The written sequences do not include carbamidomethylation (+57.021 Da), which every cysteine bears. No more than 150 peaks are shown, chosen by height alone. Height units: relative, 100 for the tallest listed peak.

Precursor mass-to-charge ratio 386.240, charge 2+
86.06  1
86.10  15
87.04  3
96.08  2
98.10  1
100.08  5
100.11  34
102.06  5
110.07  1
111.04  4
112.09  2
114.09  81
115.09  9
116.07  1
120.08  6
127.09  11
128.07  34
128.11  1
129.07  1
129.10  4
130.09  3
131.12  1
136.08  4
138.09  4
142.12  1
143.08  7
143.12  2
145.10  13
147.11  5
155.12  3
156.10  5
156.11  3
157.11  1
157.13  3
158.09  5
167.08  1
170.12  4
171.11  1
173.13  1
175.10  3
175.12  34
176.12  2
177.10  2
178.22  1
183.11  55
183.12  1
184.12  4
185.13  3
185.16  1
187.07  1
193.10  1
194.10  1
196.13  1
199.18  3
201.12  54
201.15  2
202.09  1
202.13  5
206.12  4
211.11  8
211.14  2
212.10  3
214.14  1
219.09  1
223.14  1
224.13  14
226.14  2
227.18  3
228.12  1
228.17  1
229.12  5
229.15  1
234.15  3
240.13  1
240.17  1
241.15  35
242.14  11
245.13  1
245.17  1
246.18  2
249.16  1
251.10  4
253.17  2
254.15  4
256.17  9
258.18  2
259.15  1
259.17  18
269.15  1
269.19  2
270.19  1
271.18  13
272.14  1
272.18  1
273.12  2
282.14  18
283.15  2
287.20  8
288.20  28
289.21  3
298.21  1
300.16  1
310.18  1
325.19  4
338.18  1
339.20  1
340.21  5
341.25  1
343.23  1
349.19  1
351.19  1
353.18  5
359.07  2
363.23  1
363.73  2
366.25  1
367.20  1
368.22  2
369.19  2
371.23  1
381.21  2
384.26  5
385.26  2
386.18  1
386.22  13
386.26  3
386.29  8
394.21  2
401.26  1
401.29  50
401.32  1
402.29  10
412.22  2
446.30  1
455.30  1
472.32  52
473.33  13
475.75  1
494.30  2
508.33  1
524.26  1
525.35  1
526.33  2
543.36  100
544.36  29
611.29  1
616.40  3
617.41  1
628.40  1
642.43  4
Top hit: EVAALLR
Confidence: 98%
PTMs: none; Bond coverage: 6 of 6; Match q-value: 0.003
Assignments:
543.36  y5
201.12  a2
472.32  y4
401.29  y3
175.12  y1
544.36  y5 isotope
288.20  y2
282.14  b3-H2O
86.10  immonium L/I
473.33  y4 isotope
271.18  y2-NH3
402.29  y3 isotope
256.17  AAL internal
115.09  AA-CO internal
211.11  b2-H2O
143.08  AA internal
202.13  a2 isotope
102.06  a1
158.09  y1-NH3
229.12  b2
384.26  y3-NH3
353.18  b4-H2O
642.43  y6
227.18  LL internal
157.13  AL-CO internal
199.18  LL-CO internal
185.13  AL internal
289.21  y2 isotope
283.15  b3-H2O isotope
143.12  VA-CO internal
526.33  y5-NH3
112.09  immonium R-NH3
176.12  y1 isotope
270.19  y2-H2O
272.18  y2-NH3 isotope
171.11  VA internal
455.30  y4-NH3
157.11  y1-H2O
298.21  ALL internal
300.16  b3

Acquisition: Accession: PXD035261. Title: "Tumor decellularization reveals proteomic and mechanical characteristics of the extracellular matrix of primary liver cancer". Species of origin: Homo sapiens. The proteins had been digested by trypsin. The instrument in this experiment was Orbitrap Fusion Lumos; ions were fragmented by HCD.